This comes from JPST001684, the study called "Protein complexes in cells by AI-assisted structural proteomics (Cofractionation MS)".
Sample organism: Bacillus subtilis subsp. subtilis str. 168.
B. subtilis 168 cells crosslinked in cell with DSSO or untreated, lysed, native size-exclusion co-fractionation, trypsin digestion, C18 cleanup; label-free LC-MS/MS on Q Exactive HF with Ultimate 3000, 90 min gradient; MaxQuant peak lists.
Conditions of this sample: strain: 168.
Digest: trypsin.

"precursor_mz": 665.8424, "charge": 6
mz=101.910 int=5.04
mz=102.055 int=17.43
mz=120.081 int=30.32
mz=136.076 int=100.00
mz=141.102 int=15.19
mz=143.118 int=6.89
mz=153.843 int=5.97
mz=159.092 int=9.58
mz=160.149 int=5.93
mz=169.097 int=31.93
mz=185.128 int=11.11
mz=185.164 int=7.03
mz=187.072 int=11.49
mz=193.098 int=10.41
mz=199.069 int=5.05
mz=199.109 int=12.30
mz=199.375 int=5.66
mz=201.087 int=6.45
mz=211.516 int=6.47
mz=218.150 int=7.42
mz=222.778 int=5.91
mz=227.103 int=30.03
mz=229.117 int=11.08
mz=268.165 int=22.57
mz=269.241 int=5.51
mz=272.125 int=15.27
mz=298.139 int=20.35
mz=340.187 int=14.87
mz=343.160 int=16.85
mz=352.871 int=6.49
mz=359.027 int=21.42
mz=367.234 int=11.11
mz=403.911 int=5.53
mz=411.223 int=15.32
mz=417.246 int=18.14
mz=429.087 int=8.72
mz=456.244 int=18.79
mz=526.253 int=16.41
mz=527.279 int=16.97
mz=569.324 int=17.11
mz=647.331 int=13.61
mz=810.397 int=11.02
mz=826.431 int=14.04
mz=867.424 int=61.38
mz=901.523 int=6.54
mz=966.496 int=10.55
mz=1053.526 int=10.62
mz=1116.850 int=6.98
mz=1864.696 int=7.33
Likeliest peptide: IAAEAIAGEPAEIDYLGIPAVVFSEPELASVGYTEAQAK (90%)
PTMs: none; Formula: C181H281N41O60; Intensity explained: 79%; Bond coverage: 11 of 38; Protein's organism: Bacillus subtilis; Observed mass: 3989.011 Da; Stretches of unproven order: I1-A2, A3-A5, A7-E9, P10-A29, T34-E35, A36-Q37, A38-K39
Matched peaks:
ion	m/z
Imm-Y	136.076
y8	867.424
internal PA	169.097
Imm-F	120.081
internal EP	227.103
internal GIP	268.165
internal EPA	298.139
b5	456.244
y4	417.246
Imm-E	102.055
b6	569.324
internal AAEA	343.160
internal PAEID	526.253
internal PAEI	411.223
internal AAE	272.125
internal PA-28	141.102
internal PEL	340.187
b9	826.431
y6	647.331
internal EP-28	199.109
internal GE	187.072
b2	185.128
internal PAVV	367.234
internal ID	229.117
y7	810.397
y10	1053.526
y9	966.496
y2	218.150
internal AE	201.087